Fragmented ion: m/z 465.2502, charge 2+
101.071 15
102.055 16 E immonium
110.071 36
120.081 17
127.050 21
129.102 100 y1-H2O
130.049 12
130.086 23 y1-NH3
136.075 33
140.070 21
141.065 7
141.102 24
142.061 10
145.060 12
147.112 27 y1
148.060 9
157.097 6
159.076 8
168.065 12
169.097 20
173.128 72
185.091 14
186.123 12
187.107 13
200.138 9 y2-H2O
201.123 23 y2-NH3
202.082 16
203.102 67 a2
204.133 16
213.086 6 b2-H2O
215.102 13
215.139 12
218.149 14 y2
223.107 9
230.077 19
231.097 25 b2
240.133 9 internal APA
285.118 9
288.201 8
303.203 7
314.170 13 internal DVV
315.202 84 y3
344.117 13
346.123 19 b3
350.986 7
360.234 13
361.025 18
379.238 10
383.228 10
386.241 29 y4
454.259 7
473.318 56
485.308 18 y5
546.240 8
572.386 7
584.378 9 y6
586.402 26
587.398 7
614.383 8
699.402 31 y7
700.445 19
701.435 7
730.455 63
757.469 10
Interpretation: TEDVVAPAK
Probability: 0.99
Modified residues: none
Chemical formula: C40H68N10O15
Mass error: -0.8 ppm
Intensity explained: 40%
Protein match: Large ribosomal subunit protein uL10 (rplJ, P42923)
Location: 86-94
Measured neutral mass: 928.486 Da
Specificity: one end was not made by the enzyme

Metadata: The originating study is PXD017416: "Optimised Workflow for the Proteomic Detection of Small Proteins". Material from Bacillus subtilis subsp. subtilis str. 168 was analysed. Conditions of this sample: strain: 168 trp+; material: cells (intracellular proteins); extract: Lys-C digest; method: Q Exactive, HCD. Frag. method: HCD.